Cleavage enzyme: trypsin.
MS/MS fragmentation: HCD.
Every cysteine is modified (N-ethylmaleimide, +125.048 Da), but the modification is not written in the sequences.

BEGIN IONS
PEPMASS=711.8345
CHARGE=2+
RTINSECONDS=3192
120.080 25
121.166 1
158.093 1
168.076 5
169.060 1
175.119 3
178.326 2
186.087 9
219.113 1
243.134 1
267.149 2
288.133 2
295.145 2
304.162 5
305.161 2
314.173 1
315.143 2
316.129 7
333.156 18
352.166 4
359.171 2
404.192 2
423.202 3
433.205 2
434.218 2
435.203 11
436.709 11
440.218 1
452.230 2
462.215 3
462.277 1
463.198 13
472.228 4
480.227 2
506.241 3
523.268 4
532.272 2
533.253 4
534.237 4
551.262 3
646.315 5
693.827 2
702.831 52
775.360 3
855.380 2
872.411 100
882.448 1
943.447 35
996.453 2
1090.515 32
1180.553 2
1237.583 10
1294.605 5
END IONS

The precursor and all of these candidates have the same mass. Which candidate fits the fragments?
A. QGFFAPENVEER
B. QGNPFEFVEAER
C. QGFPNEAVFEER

QGFFAPENVEER, candidate A.

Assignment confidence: 99%
Labelled peaks: 120.080: immonium F, 158.093: a2, 168.076: b2-H2O, 169.060: b2-NH3, 175.119: y1, 186.087: b2, 219.113: int. FA, 267.149: int. FF-CO, 295.145: int. FF, 304.162: y2, 305.161: a3, 315.143: b3-H2O, 316.129: b3-NH3, 333.156: b3, 352.166: int. GFF, 423.202: int. GFFA, 433.205: y3, 436.709: y7^2+, 452.230: a4, 462.215: b4-H2O, 463.198: b4-NH3, 472.228: y8^2+, 480.227: b4, 523.268: a5, 532.272: y4, 533.253: b5-H2O, 534.237: b5-NH3, 551.262: b5, 646.315: y5, 702.831: precursor-H2O^2+, 775.360: y6, 855.380: y7-NH3, 872.411: y7, 943.447: y8, 1090.515: y9, 1237.583: y10, 1294.605: y11